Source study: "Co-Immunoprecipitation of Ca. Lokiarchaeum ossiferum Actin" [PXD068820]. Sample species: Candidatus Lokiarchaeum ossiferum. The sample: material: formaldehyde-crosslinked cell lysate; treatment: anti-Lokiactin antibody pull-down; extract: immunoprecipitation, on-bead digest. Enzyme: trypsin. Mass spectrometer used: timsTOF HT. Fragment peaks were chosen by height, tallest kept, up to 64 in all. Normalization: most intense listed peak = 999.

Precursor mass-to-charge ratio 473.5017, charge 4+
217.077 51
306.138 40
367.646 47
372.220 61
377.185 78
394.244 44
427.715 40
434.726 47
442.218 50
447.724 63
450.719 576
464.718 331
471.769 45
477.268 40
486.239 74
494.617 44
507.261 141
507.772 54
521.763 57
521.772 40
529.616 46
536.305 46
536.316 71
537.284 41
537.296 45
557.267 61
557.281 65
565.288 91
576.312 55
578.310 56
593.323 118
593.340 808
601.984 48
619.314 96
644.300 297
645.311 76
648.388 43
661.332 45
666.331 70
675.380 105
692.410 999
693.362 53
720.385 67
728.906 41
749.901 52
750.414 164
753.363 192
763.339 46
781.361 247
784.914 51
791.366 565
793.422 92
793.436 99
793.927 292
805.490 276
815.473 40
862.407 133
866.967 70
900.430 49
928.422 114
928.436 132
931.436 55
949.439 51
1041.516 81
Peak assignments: y3-NH3 = 372.220 | y7-H2O++ = 394.244 | y4 = 536.316 | y5-NH3 = 576.312 | y15+++ = 578.310 | y5 = 593.340 | y16+++ = 601.984 | y6-NH3 = 675.380 | y6 = 692.410 | y13++ = 749.901 | y14-NH3++ = 784.914 | y14++ = 793.422 | y7 = 805.490 | y15++ = 866.967 | b9-H2O = 931.436 | b9 = 949.439
Proposed sequence: SAFSEVRGDHLVGFTLR
How sure: 0.99
Not ruled out: none found
Mods: none; Calculated mass: 1889.9748 Da; Precursor error: +1.5 ppm; Matched intensity: 35%; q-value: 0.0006; Neutral mass: 1889.978 Da